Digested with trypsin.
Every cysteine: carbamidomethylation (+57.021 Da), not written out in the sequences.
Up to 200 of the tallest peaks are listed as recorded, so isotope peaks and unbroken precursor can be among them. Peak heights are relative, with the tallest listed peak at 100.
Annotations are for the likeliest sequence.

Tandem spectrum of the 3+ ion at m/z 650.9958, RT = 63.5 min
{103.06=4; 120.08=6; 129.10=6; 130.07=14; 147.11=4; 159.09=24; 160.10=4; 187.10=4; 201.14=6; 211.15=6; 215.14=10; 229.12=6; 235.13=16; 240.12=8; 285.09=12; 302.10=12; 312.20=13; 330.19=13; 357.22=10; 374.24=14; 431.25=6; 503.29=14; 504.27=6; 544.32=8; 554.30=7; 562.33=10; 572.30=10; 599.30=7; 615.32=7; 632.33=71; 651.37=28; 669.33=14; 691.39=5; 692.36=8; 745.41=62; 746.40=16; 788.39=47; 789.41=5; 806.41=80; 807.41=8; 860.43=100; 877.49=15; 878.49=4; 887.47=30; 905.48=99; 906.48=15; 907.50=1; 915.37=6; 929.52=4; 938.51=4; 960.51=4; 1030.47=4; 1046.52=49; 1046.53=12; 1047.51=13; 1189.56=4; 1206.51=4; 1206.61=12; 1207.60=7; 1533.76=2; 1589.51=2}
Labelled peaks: 147.11 -> y(1); 374.24 -> y(3); 503.29 -> y(4); 632.33 -> y(5); 745.41 -> y(6); 860.43 -> y(7); 1046.52 -> y(8); 907.50 -> y(15)++; 235.13 -> b(2); 562.33 -> b(5); 691.39 -> b(6); 806.41 -> b(7); 905.48 -> b(8); 1206.61 -> b(10); 789.41 -> b(13)++; 129.10 -> y(1)-H2O; 357.22 -> y(3)-NH3; 615.32 -> y(5)-NH3; 330.19 -> b(3)-H2O; 431.25 -> b(4)-H2O; 544.32 -> b(5)-H2O; 788.39 -> b(7)-H2O; 887.47 -> b(8)-H2O; 877.49 -> a(8); 211.15 -> PL internal; 215.14 -> LT internal; 229.12 -> DI internal; 312.20 -> PLT internal; 159.09 -> imm W; 746.40 -> y(6) iso1; 807.41 -> b(7) iso1; 878.49 -> a(8) iso1; 906.48 -> b(8) iso1; 1047.51 -> y(8) iso1; 1207.60 -> b(10) iso1
Hits:
1. HPLTIEDVWDIEENLK (prob. 99%)
Modifications: none | Elemental formula: C88H135N21O29 | Calculated monoisotopic mass: 1949.9735 Da | Precursor error: -4.0 ppm | Intensity explained: 80% | Cleavages seen: 12 of 15 | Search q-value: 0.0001 | Order taken from the database: L3-I5, N14-L15